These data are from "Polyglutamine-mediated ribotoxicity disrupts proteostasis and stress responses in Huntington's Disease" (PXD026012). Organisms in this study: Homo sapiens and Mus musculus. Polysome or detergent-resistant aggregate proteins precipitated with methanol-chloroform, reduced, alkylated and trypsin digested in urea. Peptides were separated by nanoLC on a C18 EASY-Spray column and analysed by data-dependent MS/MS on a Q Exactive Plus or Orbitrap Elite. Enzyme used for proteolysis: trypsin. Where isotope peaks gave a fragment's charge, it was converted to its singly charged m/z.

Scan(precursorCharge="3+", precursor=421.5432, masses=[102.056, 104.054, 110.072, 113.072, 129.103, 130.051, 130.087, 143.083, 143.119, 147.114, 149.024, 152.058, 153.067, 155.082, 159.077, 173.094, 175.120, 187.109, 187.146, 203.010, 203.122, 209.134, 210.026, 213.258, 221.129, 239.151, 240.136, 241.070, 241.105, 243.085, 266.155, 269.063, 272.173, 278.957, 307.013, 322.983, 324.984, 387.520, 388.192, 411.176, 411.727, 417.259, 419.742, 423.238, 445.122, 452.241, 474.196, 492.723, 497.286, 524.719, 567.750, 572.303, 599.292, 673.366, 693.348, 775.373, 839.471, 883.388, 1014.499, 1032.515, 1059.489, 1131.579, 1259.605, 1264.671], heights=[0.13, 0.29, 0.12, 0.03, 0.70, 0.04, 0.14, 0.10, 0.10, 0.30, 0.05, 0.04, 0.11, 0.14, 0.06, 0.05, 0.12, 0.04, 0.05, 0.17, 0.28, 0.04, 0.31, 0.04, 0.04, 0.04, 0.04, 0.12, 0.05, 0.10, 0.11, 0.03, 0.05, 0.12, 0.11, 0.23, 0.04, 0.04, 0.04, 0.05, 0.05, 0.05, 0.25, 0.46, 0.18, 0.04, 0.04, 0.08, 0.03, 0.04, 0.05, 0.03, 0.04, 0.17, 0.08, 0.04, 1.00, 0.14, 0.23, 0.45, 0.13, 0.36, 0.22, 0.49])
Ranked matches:
1. MVEKDQDGGRK: 0.99
Modified residues: none
Chemical formula: C50H87N17O19S
Calculated mass: 1261.6085 Da
Mass error: -0.6 ppm
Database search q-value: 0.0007
Observed mass: 1261.608 Da
Order not shown by the fragments: D5-D7, G8-R10
Marked peaks: 147.114 y1 | 417.259 y4 | 209.134 y4 2+ | 775.373 y7 | 388.192 y7 2+ | 452.241 y8 2+ | 1032.515 y9 | 1131.579 y10 | 129.103 y1-H2O | 130.087 y1-NH3 | 1014.499 y9-H2O | 203.122 a2 | 102.056 imm. E | 104.054 imm. M